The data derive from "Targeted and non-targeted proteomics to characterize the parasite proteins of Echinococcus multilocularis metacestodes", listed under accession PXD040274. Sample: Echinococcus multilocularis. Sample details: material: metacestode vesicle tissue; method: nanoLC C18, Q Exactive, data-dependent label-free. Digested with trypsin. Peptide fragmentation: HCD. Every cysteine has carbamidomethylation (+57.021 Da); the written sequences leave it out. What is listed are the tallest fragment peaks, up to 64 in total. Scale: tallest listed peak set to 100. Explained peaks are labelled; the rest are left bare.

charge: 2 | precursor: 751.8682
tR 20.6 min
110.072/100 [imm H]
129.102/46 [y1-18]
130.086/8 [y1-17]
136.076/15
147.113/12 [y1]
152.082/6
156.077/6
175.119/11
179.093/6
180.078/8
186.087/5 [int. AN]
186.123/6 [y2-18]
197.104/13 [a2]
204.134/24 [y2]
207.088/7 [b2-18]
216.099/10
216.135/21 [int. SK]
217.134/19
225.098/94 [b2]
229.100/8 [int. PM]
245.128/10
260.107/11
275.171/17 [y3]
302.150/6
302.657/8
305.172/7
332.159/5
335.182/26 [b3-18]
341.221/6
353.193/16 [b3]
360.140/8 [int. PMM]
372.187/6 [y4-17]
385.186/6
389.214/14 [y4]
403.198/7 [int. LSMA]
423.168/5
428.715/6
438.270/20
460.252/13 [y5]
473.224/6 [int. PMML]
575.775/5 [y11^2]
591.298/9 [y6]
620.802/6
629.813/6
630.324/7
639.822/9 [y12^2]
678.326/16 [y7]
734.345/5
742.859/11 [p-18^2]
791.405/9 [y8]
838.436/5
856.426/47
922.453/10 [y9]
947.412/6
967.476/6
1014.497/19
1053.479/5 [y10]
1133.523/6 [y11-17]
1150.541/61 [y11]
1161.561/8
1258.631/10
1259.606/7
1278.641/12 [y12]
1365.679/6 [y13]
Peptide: HSKPMMLSMANAGK
Chance of being right: 99%
Runners-up: none
Modified residues: none
Elemental formula: C62H107N19O18S3
Mass error: +1.0 ppm
Cleavages seen: 13 of 13
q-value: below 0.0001
Protein: Peptidyl-prolyl cis-trans isomerase (EmuJ_000920600, A0A068YAK8)
Position in protein: 89-102
Protein's organism: Echinococcus multilocularis
Order not fixed by the main ion series: none